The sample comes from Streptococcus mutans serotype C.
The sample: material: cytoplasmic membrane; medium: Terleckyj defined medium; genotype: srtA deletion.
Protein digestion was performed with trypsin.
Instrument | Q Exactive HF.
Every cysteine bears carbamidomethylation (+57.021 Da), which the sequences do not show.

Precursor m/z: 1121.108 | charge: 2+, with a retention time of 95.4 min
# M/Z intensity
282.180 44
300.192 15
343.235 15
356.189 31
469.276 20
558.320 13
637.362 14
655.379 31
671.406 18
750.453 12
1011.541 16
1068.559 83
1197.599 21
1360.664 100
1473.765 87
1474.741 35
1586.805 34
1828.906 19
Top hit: ISVLGGQIIYEGPNELSGAPVK [90%]
PTMs: none; Molecular formula: C101H165N25O32; Matched intensity: 82%; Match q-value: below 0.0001; Protein match: UDP-N-acetylglucosamine 1-carboxyvinyltransferase 2 (murA2, Q8DT24); Location: 346-367; Protein's organism: Streptococcus mutans; Residues the ladder does not order: I1-V3, L4-Q7, P13-E15, S17-A19, P20-K22
Explained peaks: 1360.664 y13; 1473.765 y14; 1068.559 y11; 282.180 b3-H2O; 655.379 b7; 356.189 int(LGGQ); 1197.599 y12; 671.406 y7; 1011.541 y10; 343.235 y3; 300.192 b3; 637.362 b7-H2O; 558.320 y6; 750.453 b8-H2O